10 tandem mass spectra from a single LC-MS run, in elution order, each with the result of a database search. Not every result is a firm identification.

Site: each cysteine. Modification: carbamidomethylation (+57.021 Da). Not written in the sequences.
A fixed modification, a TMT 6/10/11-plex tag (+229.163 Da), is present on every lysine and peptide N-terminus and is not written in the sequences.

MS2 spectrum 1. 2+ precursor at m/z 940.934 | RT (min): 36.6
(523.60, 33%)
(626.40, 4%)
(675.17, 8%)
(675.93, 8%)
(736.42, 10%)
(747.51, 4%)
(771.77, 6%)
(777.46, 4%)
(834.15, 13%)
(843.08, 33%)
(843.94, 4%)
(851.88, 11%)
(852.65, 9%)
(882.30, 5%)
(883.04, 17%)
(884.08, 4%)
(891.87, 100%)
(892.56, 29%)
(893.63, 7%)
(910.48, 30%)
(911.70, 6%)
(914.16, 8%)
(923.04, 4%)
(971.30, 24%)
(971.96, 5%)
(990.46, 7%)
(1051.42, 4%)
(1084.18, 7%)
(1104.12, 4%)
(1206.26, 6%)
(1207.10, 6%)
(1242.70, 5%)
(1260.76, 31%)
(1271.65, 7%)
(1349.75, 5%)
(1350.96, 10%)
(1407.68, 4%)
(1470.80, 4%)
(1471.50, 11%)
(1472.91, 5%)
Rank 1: RGS[Phospho]SAAAPPSS[Phospho]PPPGR (confidence 0.50); else RGSS[Phospho]AAAPPSS[Phospho]PPPGR (confidence 0.25); else RGS[Phospho]S[Phospho]AAAPPSSPPPGR (confidence 0.05); else other (confidence 0.20)
The site of the modification is ambiguous.
Interpreted peaks (best match): parent-H3PO4^2 = 891.87, y5 = 523.60, b11-H3PO4 = 1260.76, b7 = 910.48, b7-H2O = 892.56, y9 = 971.30, b8-NH3 = 990.46, y13 = 1271.65, y7 = 777.46

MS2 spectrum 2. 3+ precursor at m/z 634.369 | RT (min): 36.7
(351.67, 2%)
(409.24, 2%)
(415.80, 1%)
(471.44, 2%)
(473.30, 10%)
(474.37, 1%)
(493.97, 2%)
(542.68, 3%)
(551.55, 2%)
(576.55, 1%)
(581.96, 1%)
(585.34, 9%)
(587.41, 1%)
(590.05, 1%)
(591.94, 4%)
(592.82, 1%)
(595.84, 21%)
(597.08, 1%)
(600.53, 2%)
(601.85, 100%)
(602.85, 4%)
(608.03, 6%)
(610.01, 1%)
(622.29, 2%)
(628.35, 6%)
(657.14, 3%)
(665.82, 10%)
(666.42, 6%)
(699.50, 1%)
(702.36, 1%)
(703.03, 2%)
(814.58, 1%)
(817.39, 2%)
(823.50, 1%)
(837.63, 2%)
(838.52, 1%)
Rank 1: KDDKSS[Phospho]PK (confidence 0.70); else KDDKS[Phospho]SPK (confidence 0.25)
The site of the modification is ambiguous.
Interpreted peaks (best match): parent-H3PO4^3 = 601.85, y2 = 473.30, b6-H3PO4^2 = 665.82, b3^2 = 409.24, y6^2 = 600.53, b3 = 817.39, y6-H3PO4^2 = 551.55, y5-H3PO4^2 = 493.97, y2 M+1 = 474.37

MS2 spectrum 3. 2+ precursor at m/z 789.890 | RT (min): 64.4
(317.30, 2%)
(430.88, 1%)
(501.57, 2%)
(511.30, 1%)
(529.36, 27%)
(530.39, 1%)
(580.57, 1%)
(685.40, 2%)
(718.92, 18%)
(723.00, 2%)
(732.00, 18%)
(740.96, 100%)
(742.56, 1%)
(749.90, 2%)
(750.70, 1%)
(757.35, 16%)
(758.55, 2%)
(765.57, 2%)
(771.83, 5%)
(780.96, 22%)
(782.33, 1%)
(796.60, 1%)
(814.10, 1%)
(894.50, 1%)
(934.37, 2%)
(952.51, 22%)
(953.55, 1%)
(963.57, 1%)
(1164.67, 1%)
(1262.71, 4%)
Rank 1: SPSPSPTS[Phospho]PGSLR (confidence 0.75); else SPSPSPT[Phospho]SPGSLR (confidence 0.10); else SPSPSPTSPGS[Phospho]LR (confidence 0.05); else other (confidence 0.10)
The site of the modification is ambiguous.
Interpreted peaks (best match): parent-H3PO4^2 = 740.96, y5 = 529.36, parent-H2O^2 = 780.96, b8-H3PO4 = 952.51, y12 = 1262.71, b6-NH3 = 765.57, b5 = 685.40, b1 = 317.30, y8-H3PO4 = 796.60, y12-H3PO4 = 1164.67, b8-H3PO4 M+1 = 953.55, y5 M+1 = 530.39

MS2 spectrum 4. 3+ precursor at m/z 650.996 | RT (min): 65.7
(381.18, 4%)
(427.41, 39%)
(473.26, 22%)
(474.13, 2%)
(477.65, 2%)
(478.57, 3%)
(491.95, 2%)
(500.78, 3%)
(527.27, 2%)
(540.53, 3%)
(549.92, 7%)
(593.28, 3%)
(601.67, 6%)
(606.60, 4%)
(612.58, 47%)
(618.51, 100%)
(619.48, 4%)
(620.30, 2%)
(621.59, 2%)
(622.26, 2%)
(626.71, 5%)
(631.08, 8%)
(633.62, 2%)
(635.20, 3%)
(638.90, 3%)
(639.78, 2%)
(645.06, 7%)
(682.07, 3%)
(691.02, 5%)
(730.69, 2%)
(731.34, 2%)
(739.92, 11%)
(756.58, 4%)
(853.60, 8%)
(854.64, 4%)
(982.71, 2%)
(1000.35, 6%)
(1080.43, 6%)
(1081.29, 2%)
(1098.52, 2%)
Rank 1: SQSFT[Phospho]HTPPADPK (confidence 0.40); else SQS[Phospho]FTHTPPADPK (confidence 0.30); else S[Phospho]QSFTHTPPADPK (confidence 0.15); else other (confidence 0.15)
The site of the modification is ambiguous.
Interpreted peaks (best match): parent-H3PO4^3 = 618.51, y6^2 = 427.41, y2 = 473.26, b11^2 = 739.92, y6 = 853.60, b11-H3PO4^2 = 691.02, y6 M+1 = 854.64, y5 = 756.58, b7-H3PO4^2 = 500.78, b7 = 1098.52, y2 M+1 = 474.13

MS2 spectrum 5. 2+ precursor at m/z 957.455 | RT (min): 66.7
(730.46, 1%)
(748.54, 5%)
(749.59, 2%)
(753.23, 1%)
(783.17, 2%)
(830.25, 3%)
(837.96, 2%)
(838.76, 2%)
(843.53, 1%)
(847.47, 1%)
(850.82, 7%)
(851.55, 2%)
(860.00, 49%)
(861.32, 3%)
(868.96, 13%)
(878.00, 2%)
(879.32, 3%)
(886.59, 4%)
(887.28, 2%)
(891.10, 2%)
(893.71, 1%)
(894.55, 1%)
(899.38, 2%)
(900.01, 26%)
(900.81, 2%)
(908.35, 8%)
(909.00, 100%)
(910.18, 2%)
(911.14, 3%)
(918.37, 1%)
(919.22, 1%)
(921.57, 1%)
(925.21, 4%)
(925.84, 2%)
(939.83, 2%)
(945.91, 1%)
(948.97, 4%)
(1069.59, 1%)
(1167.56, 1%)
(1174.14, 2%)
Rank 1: S[Phospho]SSVT[Phospho]SIDKESR (confidence 0.10); else S[Phospho]SS[Phospho]VTSIDKESR (confidence 0.10); else S[Phospho]S[Phospho]SVTSIDKESR (confidence 0.05); else SSS[Phospho]VT[Phospho]SIDKESR (confidence 0.05); else other (confidence 0.70)
The site of the modification is ambiguous.
Interpreted peaks (best match): y4 = 748.54, y4 M+1 = 749.59

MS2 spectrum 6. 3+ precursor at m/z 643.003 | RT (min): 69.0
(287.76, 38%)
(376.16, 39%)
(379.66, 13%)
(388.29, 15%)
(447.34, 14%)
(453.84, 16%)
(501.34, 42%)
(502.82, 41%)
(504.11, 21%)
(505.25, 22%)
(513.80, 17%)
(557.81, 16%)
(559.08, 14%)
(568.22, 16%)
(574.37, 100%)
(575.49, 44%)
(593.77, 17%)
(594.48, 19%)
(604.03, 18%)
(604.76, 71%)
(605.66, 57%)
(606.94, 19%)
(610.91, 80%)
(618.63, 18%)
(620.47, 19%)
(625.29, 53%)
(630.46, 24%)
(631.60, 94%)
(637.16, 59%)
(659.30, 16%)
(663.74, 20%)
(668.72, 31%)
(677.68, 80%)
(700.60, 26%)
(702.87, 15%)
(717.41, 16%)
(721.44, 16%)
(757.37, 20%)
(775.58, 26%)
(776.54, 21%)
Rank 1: GGS[Phospho]PLTTTQGGSPTK (confidence 0.85); else other (confidence 0.15)
Mods: phosphorylation on S3
Formula: C73[13C]8H138N19[15N]2O30P
Share of listed intensity explained: 38%
Interpreted peaks: y3 = 574.37, b12^2 = 677.68, parent-H2O^3 = 637.16, y3 M+1 = 575.49, y8^2 = 502.82, y1 = 376.16, y3^2 = 287.76, y6 = 775.58, y6-H2O = 757.37, y10^2 = 604.03, b5 = 721.44, y6^2 = 388.29

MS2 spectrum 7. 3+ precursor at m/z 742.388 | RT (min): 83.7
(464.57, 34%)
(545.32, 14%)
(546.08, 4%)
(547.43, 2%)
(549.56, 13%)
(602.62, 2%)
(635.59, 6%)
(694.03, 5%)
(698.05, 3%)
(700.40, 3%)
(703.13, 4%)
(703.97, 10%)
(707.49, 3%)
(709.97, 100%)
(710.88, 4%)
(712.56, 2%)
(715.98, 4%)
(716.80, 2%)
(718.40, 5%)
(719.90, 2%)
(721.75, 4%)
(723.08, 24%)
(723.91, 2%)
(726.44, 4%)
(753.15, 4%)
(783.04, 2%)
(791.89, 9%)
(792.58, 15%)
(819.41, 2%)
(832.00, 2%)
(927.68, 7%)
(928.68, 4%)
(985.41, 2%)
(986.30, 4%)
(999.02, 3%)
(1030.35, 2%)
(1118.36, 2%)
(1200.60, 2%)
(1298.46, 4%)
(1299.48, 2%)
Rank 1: DMS[Phospho]PSEGDVAPPKK (confidence 0.85); else DMSPS[Phospho]EGDVAPPKK (confidence 0.05)
The site of the modification is ambiguous.
Mods: phosphorylation on S3
Formula: C85[13C]12H161N19[15N]3O32PS
Share of listed intensity explained: 62%
Interpreted peaks (best match): parent-H3PO4^3 = 709.97, y4^2 = 464.57, b3-H3PO4 = 545.32, y6^2 = 549.56, y11^2 = 791.89, y4 = 927.68, y8^2 = 635.59, y4 M+1 = 928.68, b10 = 1298.46, b12-H3PO4^2 = 698.05, b10 M+1 = 1299.48, b8-H3PO4 = 1030.35, b10-H3PO4 = 1200.60

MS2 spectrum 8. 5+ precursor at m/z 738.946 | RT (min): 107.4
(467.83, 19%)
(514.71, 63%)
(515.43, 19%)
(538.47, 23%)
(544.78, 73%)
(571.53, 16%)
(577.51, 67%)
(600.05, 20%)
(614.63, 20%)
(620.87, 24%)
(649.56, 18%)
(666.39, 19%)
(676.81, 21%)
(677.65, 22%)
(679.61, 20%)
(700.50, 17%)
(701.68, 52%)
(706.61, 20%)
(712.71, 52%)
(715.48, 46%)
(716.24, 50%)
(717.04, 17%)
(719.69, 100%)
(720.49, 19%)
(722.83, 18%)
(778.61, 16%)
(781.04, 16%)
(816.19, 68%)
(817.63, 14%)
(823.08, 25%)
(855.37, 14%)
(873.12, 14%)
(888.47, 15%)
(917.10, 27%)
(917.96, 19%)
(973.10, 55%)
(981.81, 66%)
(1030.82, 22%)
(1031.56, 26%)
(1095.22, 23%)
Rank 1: KAEGATLSNATGAVESTSQAGDRGS[Phospho]VSS[Phospho]YDR (confidence 0.15); else KAEGATLSNATGAVESTSQAGDRGS[Phospho]VS[Phospho]SYDR (confidence 0.15); else KAEGATLSNATGAVESTSQAGDRGSVS[Phospho]S[Phospho]YDR (confidence 0.15); else KAEGATLSNATGAVESTSQAGDRGSVS[Phospho]SY[Phospho]DR (confidence 0.05); else other (confidence 0.50)
The site of the modification is ambiguous.
Interpreted peaks (best match): parent-H3PO4^5 = 719.69, y9-H3PO4^2 = 544.78, b13^2 = 816.19, y17^2 = 981.81, b10^2 = 701.68, y12^2 = 715.48, y16^2 = 917.10, y14^2 = 823.08, y20^2 = 1095.22, y18^2 = 1030.82, y12-H3PO4^2 or b9^2 = 666.39

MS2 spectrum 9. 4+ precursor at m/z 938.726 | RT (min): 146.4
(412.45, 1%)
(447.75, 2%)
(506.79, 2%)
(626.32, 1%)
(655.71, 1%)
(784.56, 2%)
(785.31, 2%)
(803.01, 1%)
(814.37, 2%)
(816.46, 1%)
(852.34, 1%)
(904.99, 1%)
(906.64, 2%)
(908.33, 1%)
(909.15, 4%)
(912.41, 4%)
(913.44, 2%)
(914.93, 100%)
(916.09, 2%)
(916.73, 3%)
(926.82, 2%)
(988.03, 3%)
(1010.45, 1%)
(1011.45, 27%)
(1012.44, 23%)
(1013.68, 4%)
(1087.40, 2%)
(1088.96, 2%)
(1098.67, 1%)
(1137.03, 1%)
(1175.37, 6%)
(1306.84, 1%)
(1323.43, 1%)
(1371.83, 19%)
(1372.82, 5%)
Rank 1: SPPDQSAVPNTPPSTPVKLEEDLPQEPTS[Phospho]R (confidence 0.20); else SPPDQSAVPNTPPST[Phospho]PVKLEEDLPQEPTSR (confidence 0.15); else SPPDQSAVPNTPPSTPVKLEEDLPQEPT[Phospho]SR (confidence 0.10); else SPPDQSAVPNT[Phospho]PPSTPVKLEEDLPQEPTSR (confidence 0.05); else other (confidence 0.50)
The site of the modification is ambiguous.
Interpreted peaks (best match): b8 = 1011.45, b7 = 912.41, y14-H3PO4^2 = 926.82, b7 M+1 = 913.44

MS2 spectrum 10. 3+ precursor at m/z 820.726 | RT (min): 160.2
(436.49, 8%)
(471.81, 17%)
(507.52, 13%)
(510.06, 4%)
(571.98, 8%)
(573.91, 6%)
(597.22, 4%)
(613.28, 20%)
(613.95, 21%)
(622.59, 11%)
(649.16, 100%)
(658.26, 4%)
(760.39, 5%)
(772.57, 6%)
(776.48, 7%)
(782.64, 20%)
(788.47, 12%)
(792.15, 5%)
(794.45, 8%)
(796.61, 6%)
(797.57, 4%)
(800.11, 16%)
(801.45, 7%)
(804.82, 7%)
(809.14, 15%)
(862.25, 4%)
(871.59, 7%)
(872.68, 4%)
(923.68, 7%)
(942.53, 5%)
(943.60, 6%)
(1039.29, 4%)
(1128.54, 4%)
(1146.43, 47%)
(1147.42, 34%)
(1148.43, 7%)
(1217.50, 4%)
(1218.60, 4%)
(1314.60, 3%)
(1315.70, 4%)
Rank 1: WEIAAAAAETAPTSTYSS[Phospho]PAR (confidence 0.75); else WEIAAAAAETAPTSTYS[Phospho]SPAR (confidence 0.05); else WEIAAAAAETAPTSTY[Phospho]SSPAR (confidence 0.05)
The site of the modification is ambiguous.
Interpreted peaks (best match): b11-H2O^2 = 649.16, y10 = 1146.43, y10 M+1 = 1147.42, b10-H2O^2 = 613.28, b7^2 = 471.81, b14^2 or b5 = 800.11, b8^2 = 507.52, parent-H3PO4^3 = 788.47, b10^2 = 622.59, b6 = 871.59, y10^2 = 573.91, b7 = 942.53, b6 M+1 = 872.68, y11 = 1217.50, y5 = 597.22, y11 M+1 = 1218.60, y4 = 510.06, b3 = 658.26, b11 = 1314.60

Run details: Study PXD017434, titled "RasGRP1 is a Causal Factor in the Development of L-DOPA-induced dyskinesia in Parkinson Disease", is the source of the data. Origin (species): Mus musculus. The sample: material: striatum; treatment: L-DOPA; extract: phosphopeptide enrichment (Fe-NTA). For digestion, trypsin was used. The fragmentation method was CID, and the measurements were made on Orbitrap Fusion. Low-resolution MS/MS; allow 0.5 m/z on fragment masses.